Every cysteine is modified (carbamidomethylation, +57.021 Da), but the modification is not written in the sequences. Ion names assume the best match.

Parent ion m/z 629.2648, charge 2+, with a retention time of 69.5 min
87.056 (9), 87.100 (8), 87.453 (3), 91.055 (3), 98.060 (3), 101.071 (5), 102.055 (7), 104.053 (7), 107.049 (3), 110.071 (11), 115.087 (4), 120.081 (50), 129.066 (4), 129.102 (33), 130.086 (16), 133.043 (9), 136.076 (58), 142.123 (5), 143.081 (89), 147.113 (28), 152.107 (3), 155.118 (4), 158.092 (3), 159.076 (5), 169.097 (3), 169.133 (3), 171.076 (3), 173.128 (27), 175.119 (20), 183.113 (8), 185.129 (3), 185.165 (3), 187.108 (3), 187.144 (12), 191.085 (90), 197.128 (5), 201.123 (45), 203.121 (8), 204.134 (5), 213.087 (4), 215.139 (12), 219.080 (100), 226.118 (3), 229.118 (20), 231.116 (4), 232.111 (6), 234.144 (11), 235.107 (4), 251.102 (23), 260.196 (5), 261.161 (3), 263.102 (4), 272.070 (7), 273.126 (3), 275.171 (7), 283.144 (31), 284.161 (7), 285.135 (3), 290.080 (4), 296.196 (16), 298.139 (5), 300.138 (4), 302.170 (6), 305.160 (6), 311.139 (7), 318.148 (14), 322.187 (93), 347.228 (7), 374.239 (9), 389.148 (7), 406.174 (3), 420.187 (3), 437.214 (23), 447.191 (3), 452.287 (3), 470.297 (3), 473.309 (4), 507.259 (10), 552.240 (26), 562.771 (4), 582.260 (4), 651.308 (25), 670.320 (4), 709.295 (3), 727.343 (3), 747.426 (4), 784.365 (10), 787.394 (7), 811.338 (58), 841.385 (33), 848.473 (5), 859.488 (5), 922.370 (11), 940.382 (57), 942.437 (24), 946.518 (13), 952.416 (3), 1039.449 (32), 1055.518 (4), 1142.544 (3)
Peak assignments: imm E (102.055); imm M (104.053); imm F (120.081); imm C(cam) (133.043); y1-NH3 (158.092); y1 (175.119); a2 (191.085); int. MV-CO (203.121); b2 (219.080); int. VE (229.118); int. MV (231.116); int. DF-CO (235.107); int. DF (263.102); int. EC-H2O (272.070); int. EC (290.080); b3-H2O (300.138); y2-NH3 (305.160); b3 (318.148); y2 (322.187); int. VEC (389.148); y6(2+) (406.174); y3-NH3 (420.187); y3 (437.214); b4 (447.191); y4 (552.240); y5 (651.308); y6 (811.338); y7-H2O (922.370); y7 (940.382); y8 (1039.449)
Peptide matches:
1. SMVECVDDFR (confidence 0.99)
Modified residues: only the fixed ones
Chemical formula: C51H80N14O19S2
Backbone bonds with an ion: 8 of 9
Source protein: SEC23 interacting protein (sec23ip, A0A8C4E8B8)
Residues the ladder does not order: S1-M2
Another precursor seems to contribute: LSLTGGGYCLSK, 2+, precursor 628.32. Ions: y1 (147.113); b2 (201.123); y2 (234.144); y3 (347.228); y4 (507.259); y5 (670.320); y6 (727.343); y7 (784.365); y8 (841.385); y9 (942.437); y10 (1055.518); y11 (1142.544)

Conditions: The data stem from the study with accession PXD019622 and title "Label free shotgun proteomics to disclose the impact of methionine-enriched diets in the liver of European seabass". Sample: Dicentrarchus labrax. enzyme=trypsin. Instrument for these spectra: Q Exactive.